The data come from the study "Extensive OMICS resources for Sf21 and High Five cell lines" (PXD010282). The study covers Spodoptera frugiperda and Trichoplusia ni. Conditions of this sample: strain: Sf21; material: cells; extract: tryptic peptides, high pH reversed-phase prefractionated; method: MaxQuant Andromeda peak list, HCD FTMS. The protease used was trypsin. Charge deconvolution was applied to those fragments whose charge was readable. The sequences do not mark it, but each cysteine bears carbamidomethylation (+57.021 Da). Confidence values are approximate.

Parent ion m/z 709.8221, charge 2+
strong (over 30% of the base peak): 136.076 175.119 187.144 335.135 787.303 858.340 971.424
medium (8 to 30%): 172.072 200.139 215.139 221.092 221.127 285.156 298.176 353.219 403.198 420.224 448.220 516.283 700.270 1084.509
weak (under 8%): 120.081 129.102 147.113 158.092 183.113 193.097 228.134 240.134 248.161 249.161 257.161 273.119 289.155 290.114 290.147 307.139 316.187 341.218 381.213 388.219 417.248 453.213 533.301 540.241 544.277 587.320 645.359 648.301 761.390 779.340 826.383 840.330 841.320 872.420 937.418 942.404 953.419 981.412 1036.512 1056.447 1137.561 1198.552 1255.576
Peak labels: y1 175.119, y2 290.147, y3 453.213, y4 540.241, y5 700.270, y6 787.303, y7 858.340, y8 971.424, y9 1084.509, y10 1198.552, y11 1255.576, b2 221.092, b3 335.135, b4 448.220, y1-NH3 158.092, y2-NH3 273.119, y7-H2O 840.330, y7-NH3 841.320, y8-H2O 953.419, b5-NH3 544.277, a2 193.097, a3 307.139, a4 420.224, internal GN 172.072, internal NL-CO 200.139, internal NL 228.134, internal GNL 285.156, internal NLL 341.218, imm Y 136.076
Best hit: YGNLLASCSYDR (very strong, 99%)
Precursor mass error: +0.0 ppm
Intensity explained: 72%
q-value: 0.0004